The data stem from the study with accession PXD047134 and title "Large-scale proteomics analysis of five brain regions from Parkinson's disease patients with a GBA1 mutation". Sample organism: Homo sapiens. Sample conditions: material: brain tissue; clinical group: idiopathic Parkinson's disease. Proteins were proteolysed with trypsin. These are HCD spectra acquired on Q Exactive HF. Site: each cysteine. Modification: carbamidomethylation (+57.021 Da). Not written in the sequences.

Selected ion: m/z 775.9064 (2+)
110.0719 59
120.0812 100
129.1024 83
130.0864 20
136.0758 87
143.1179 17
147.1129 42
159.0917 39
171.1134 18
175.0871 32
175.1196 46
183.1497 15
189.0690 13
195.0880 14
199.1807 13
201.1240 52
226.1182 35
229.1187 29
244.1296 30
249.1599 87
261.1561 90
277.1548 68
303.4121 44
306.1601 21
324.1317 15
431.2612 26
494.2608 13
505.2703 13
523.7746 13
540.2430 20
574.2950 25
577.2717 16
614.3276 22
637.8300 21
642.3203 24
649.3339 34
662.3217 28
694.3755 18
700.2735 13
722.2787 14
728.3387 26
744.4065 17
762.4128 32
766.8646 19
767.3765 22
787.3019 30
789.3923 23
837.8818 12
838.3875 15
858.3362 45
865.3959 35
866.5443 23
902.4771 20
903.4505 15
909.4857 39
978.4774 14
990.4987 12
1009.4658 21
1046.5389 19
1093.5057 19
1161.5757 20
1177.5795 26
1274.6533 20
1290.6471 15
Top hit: YLLDHFLSMGINK, secure
Modifications: none
Chemical formula: C72H111N17O19S
Bonds covered: 11 of 12
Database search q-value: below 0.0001
Taxon: Homo sapiens
Measured neutral mass: 1549.798 Da
Order not shown by the fragments: S8-M9
Peak labels: y1 +K 147.1129; y2 +N 261.1561; y4 +GI 431.2612; y6 +SM 649.3339; y7 +L 762.4128; y8 +F 909.4857; y9 +H 1046.5389; y9(2+) 523.7746; y10 +D 1161.5757; y11 +L 1274.6533; y11(2+) 637.8300; y12(2+) +L 694.3755; b2 +YL 277.1548; b4 +LD 505.2703; b5 +H 642.3203; b6 +F 789.3923; b7 +L 902.4771; b10 +SMG 1177.5795; b11 +I 1290.6471; y1-H2O 129.1024; y1-NH3 130.0864; y2-NH3 244.1296; y7-H2O 744.4065; a2 249.1599; a5 614.3276; int. GI-CO 143.1179; int. GI 171.1134; int. MG 189.0690; int. LS 201.1240; int. LD 229.1187; imm. H 110.0719; imm. F 120.0812; imm. Y 136.0758
Probable second peptide in the scan: GHEGPVWQVAWAHPMYGNILASCSYDR (4+, m/z 776.11): y1 175.1196; b2 195.0880; b3 324.1317; y4 540.2430; b6 577.2717; y5 700.2735; y6 787.3019; y7 858.3362